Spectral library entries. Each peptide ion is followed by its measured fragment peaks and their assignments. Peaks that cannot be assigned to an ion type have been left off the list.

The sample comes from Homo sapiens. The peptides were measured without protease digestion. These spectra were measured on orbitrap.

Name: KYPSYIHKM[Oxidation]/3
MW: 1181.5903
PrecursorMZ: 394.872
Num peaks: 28
84.082 100 immonium K-NH3
86.097 64 immonium L/I
101.108 3 a1
102.056 1 y1-CH4SO
110.072 21 immonium H
136.076 49 immonium Y
166.053 7 y1
184.108 3 y3-CH4SO 2+
216.109 3 y3 2+
230.152 2 y2-CH4SO
275.138 7 b2-NH3
294.149 24 y2
330.146 10 internal YPS-H2O
348.155 15 internal YPS
367.210 9 y3-CH4SO
431.209 45 y3
544.291 9 y4
598.297 5 internal PSYIH
611.320 3 a5
622.284 4 b5-NH3
639.315 3 b5
643.358 4 y5-CH4SO
707.356 16 y5
726.390 10 internal PSYIHK
730.391 10 y6-CH4SO
776.386 2 y6-H2O
794.386 30 y6
891.443 68 y7
Probability correct: 99%